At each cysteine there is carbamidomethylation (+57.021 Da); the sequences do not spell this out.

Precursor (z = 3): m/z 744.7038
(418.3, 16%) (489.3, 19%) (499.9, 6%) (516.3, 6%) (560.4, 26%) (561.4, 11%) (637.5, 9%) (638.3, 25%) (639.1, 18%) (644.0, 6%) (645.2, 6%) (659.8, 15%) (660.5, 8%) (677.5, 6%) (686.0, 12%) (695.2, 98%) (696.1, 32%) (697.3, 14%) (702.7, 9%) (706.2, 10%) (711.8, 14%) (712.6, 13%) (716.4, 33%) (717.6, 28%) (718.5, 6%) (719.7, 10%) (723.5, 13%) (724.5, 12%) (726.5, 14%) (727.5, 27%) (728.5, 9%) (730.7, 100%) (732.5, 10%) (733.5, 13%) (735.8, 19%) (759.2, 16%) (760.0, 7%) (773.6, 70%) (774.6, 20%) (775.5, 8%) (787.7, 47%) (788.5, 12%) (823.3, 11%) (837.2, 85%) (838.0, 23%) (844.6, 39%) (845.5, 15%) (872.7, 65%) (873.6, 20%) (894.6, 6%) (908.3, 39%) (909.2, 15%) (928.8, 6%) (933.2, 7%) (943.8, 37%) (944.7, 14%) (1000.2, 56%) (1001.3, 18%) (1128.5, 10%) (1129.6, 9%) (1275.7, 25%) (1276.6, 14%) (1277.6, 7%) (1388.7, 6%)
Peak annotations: y4 418.3, y5 489.3, y6 560.4, y9 773.6, y10 844.6, b10 1128.5, b11 1275.7, b11²⁺ 638.3, b12 1388.7, b12²⁺ 695.2, b13²⁺ 730.7, b14²⁺ 759.2, b15²⁺ 787.7, b16²⁺ 837.2, b17²⁺ 872.7, b18²⁺ 908.3, b19²⁺ 943.8, b20²⁺ 1000.2, b12-H2O²⁺ 686.0, b19-H3PO4²⁺ 894.6, y8 or b7-H3PO4 716.4, y6 M+1 561.4, y9 M+1 774.6, y10 M+1 845.5, b10 M+1 1129.6, b11 M+1 1276.6
ID: [Acetyl]-TDAAVS[Phospho]FAKDFLAGGVAAAISK (0.65); alternatively [Acetyl]-T[Phospho]DAAVSFAKDFLAGGVAAAISK (0.15); alternatively TDAAVS[Phospho]FAK[Acetyl]DFLAGGVAAAISK (0.15)
Same sequence; the site is what is uncertain.
Neutral mass: 2231.090 Da

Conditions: The sample was sourced from Mus musculus. Sample conditions: material: heart; extract: phosphopeptide enrichment (Fe-IMAC); method: LTQ Orbitrap Velos, CID ion trap MS/MS. The digesting enzyme was trypsin. Fragmentation: CID. Fragment tolerance: 0.5 m/z.